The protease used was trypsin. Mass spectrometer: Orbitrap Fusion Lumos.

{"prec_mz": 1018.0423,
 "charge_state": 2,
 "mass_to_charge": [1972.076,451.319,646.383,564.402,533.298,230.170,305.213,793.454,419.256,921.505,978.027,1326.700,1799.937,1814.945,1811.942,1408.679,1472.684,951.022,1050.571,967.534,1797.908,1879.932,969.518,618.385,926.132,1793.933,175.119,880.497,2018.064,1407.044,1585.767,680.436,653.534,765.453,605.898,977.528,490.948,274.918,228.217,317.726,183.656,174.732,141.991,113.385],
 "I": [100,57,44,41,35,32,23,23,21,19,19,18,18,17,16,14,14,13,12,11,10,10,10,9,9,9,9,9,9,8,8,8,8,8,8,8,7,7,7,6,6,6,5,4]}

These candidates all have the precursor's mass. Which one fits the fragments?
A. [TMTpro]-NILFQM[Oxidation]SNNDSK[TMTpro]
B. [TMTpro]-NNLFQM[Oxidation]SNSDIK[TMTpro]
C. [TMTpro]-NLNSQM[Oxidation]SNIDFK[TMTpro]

Final answer: B, [TMTpro]-NNLFQM[Oxidation]SNSDIK[TMTpro]. Compare the matched b and y ions: 2 for A, 9 for B and 3 for C.

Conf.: almost certain
Peak identities:
* 451.319 = y1+
* 564.402 = y2+
* 880.497 = y5+
* 967.534 = y6+
* 419.256 = b1+
* 533.298 = b2+
* 646.383 = b3+
* 793.454 = b4+
* 921.505 = b5+
* 1050.571 = y7-CH4SO+
* 618.385 = a3+
* 765.453 = a4+
* 305.213 = intact tag